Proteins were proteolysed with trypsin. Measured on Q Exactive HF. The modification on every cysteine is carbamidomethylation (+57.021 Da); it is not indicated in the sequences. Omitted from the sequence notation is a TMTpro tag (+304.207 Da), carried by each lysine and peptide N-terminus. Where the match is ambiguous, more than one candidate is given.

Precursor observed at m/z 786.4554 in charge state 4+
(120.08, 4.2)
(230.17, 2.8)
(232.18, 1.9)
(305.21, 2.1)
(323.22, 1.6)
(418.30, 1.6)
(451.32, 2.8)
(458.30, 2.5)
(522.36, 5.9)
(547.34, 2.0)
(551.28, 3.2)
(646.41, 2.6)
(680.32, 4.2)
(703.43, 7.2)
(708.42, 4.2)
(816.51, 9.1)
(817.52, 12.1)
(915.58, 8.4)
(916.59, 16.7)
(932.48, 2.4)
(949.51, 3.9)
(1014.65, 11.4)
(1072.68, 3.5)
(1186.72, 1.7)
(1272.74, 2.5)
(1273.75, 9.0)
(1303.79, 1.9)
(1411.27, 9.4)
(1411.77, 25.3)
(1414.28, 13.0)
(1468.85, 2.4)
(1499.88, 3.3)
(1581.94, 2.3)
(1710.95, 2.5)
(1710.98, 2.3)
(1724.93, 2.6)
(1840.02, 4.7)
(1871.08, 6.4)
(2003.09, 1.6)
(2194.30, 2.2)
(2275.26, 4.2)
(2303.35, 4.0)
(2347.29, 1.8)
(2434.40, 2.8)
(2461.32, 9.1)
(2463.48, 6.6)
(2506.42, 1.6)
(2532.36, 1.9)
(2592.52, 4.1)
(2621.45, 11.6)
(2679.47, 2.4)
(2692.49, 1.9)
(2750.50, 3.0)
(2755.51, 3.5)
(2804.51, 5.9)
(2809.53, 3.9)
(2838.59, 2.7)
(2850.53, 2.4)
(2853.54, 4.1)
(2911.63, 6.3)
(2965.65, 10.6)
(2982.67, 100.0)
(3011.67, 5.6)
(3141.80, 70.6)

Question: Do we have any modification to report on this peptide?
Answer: Modifications to report: none.

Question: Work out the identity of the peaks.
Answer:
* 451.32 = y1
* 522.36 = y2
* 708.42 = y4
* 1303.79 = y6
* 1871.08 = y11
* 2194.30 = y14
* 2463.48 = y16
* 2592.52 = y17
* 551.28 = b2
* 680.32 = b3
* 949.51 = b5
* 1272.74 = b8
* 1468.85 = b10
* 1581.94 = b11
* 1710.98 = b12
* 1840.02 = b13
* 2003.09 = b14
* 2506.42 = b16
* 2621.45 = b17
* 2692.49 = b18
* 932.48 = b5-NH3
* 305.21 = whole tag

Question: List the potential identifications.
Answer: MDELRPLIPVLEEYKADAK
Chance of being right: 99%

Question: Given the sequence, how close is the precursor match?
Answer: Calculated m/z 786.4555 implies an error of -0.1 ppm.

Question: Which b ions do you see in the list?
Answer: b2, b3, b5, b8, b10, b11, b12, b13, b14, b16, b17 and b18.

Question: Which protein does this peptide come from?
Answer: Noelin (Olfm1, Q62609), residues 158 to 176.